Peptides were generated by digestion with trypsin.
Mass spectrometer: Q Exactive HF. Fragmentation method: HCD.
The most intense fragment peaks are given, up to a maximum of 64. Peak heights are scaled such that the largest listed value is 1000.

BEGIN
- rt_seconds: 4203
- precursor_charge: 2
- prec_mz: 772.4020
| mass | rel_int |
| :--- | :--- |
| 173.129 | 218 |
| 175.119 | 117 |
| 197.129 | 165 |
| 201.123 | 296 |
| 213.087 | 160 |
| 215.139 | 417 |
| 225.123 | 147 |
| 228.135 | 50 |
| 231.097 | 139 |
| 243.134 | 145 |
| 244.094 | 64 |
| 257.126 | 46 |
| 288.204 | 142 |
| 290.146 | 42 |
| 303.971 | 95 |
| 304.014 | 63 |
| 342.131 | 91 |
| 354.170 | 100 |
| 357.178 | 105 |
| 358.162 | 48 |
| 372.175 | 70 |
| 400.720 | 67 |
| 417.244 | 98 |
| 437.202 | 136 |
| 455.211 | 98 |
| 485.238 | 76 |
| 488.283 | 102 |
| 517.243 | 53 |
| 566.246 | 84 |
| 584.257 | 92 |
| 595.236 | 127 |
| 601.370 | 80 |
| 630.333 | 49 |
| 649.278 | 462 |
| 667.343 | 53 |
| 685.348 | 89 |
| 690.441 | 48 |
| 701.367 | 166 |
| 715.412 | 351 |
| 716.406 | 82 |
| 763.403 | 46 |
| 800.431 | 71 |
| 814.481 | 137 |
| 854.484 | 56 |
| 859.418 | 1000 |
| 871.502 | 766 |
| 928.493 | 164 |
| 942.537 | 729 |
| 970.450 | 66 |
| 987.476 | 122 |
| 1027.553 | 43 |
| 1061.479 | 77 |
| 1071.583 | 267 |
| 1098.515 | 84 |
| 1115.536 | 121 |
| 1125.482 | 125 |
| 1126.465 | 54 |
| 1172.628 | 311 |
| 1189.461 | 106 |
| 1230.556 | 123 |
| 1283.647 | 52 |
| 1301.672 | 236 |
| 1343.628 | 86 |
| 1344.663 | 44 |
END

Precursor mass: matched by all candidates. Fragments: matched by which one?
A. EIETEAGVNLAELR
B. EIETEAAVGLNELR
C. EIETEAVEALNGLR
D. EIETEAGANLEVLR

Selected: A, EIETEAGVNLAELR. Matched b and y ions by option: 14 for A, 10 for B, 9 for C and 10 for D.

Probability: 99%
Peak assignments: 175.12 is y1, 288.20 is y2, 417.24 is y3, 488.28 is y4, 601.37 is y5, 715.41 is y6, 814.48 is y7, 871.50 is y8, 942.54 is y9, 1071.58 is y10, 1172.63 is y11, 1301.67 is y12, 243.13 is b2, 372.18 is b3, 854.48 is y8-NH3, 225.12 is b2-H2O, 354.17 is b3-H2O, 455.21 is b4-H2O, 584.26 is b5-H2O, 215.14 is a2, 763.40 is precursor-H2O 2+, 213.09 is int ET-H2O, 228.14 is int NL, 231.10 is int ET, 357.18 is int EAGV
Probable second peptide in the scan: TVLDQQPIPMMDR/2 at m/z 772.38, with 201.12 is b2, 290.15 is y2, 649.28 is y5, 685.35 is b6, 859.42 is y7, 987.48 is y8, 1115.54 is y9, 1230.56 is y10